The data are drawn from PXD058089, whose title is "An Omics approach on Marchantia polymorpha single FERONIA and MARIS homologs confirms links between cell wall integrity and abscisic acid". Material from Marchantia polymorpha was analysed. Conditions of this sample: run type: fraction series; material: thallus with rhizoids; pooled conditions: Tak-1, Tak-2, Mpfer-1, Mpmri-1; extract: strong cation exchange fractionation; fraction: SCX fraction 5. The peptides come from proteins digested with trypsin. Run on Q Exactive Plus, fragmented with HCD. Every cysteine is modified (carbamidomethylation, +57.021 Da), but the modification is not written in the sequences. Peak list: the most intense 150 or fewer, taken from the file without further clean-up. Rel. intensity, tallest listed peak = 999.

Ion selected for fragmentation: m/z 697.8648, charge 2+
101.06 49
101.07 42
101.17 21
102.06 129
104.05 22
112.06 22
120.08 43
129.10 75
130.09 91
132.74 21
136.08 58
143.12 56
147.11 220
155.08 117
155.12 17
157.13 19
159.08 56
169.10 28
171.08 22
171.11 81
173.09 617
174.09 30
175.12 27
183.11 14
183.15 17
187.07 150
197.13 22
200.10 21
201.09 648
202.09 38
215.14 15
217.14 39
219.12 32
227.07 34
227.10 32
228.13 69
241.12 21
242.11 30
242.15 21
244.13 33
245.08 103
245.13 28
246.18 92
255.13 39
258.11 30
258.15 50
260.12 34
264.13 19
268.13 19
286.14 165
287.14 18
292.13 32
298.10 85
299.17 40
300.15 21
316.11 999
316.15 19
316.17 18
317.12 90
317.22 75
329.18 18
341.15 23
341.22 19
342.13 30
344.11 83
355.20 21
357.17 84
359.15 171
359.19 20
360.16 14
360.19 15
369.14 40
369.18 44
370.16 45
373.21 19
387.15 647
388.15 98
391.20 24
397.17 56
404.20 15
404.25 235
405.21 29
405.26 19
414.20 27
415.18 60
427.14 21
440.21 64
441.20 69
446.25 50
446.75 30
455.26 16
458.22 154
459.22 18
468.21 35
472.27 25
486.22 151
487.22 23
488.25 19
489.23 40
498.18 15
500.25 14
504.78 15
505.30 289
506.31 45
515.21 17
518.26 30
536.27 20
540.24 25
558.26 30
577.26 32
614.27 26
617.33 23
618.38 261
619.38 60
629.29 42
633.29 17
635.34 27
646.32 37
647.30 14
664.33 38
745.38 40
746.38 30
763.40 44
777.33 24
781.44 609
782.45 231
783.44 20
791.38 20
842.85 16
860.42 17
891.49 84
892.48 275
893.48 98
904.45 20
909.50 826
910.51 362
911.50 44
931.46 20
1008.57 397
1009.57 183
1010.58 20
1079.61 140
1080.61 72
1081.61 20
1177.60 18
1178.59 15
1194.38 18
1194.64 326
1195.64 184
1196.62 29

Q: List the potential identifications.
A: AEDAVQYLTSAVK (99%)

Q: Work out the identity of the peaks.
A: 101.07 imm(Q) | 102.06 imm(E) | 129.10 y1-18 | 130.09 y1-17 | 136.08 imm(Y) | 143.12 internal-AV-28 | 147.11 y1 | 159.08 internal-SA | 171.11 internal-AV | 173.09 a2 | 174.09 a2 iso1 | 187.07 internal-DA | 197.13 internal-LT-18 | 201.09 b2 | 202.09 b2 iso1 | 215.14 internal-LT | 227.07 internal-ED-18 | 228.13 internal-VQ | 242.11 internal-TSA-18 | 245.08 internal-ED | 246.18 y2 | 258.15 internal-SAV | 260.12 internal-TSA | 264.13 internal-QY-28 | 286.14 internal-DAV | 287.14 internal-DAV iso1 | 292.13 internal-QY | 298.10 b3-18 | 299.17 internal-AVQ | 316.11 b3 | 317.12 b3 iso1 | 317.22 y3 | 359.15 a4 | 359.19 internal-TSAV | 360.16 a4 iso1 | 369.14 b4-18 | 373.21 internal-LTSA | 387.15 b4 | 388.15 b4 iso1 | 391.20 internal-VQY | 404.25 y4 | 405.21 internal-QYL | 405.26 y4 iso1 | 414.20 internal-DAVQ | 415.18 internal-EDAV | 446.25 y8-18^2 | 446.75 y8-18^2 iso1 | 455.26 y8^2 | 458.22 a5 | 459.22 a5 iso1 | 468.21 b5-18 | 486.22 b5 | 487.22 b5 iso1 | 504.78 y9^2 | 505.30 y5 | 614.27 b6 | 618.38 y6 | 619.38 y6 iso1 | 777.33 b7 | 781.44 y7 | 782.45 y7 iso1 | 783.44 y7 iso2 | 891.49 y8-18 | 892.48 y8-17 | 893.48 y8-17 iso1 | 909.50 y8 | 910.51 y8 iso1 | 911.50 y8 iso2 | 1008.57 y9 | 1009.57 y9 iso1 | 1010.58 y9 iso2 | 1079.61 y10 | 1080.61 y10 iso1 | 1081.61 y10 iso2 | 1177.60 y11-17 | 1178.59 y11-17 iso1 | 1194.64 y11 | 1195.64 y11 iso1

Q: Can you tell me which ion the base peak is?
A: At m/z 316.11 the ion is b3, which denotes the first 3 residues (AED), charge 1+.

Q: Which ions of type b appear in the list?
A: b2, b3, b4, b5, b6 and b7.